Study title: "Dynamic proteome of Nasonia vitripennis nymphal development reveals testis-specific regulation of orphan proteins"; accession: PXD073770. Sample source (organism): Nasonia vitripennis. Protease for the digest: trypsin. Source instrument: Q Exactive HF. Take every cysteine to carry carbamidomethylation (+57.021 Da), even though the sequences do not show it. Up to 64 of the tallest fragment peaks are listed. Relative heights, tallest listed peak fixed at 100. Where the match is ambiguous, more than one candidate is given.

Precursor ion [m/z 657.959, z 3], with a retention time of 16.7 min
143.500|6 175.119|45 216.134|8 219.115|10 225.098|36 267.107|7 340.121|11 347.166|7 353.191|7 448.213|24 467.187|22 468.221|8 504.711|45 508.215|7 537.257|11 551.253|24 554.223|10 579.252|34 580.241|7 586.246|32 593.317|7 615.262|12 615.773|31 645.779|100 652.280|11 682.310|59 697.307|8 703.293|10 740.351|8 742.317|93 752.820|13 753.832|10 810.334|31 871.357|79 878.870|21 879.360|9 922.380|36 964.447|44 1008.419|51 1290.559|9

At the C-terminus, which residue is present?
Residue: arginine (R).

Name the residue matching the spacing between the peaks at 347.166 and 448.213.
Subtraction gives 101.047, which matches the residue mass of threonine (T) (101.048).

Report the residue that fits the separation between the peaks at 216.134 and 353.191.
Subtraction gives 137.057, which matches the residue mass of histidine (H) (137.059).

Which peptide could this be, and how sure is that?
KSHDVDGPQHEYMTGDR, 0.99

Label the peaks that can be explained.
m/z 175.119: y1
m/z 216.134: b2
m/z 225.098: int SH
m/z 267.107: int HE
m/z 340.121: int SHD
m/z 347.166: y3
m/z 353.191: b3
m/z 448.213: y4
m/z 467.187: int HDVD
m/z 468.221: b4
m/z 504.711: y8(2+)
m/z 551.253: b10(2+)
m/z 579.252: y5
m/z 586.246: y15(3+)
m/z 615.262: y16(3+)
m/z 615.773: b11(2+)
m/z 645.779: y11(2+)
m/z 652.280: precursor-17(3+)
m/z 682.310: b6
m/z 697.307: b12(2+)
m/z 703.293: y12(2+)
m/z 742.317: y6
m/z 752.820: y13(2+)
m/z 753.832: b13-18(2+)
m/z 810.334: y14(2+)
m/z 871.357: y7
m/z 878.870: y15(2+)
m/z 922.380: y16(2+)
m/z 964.447: b9
m/z 1008.419: y8
m/z 1290.559: y11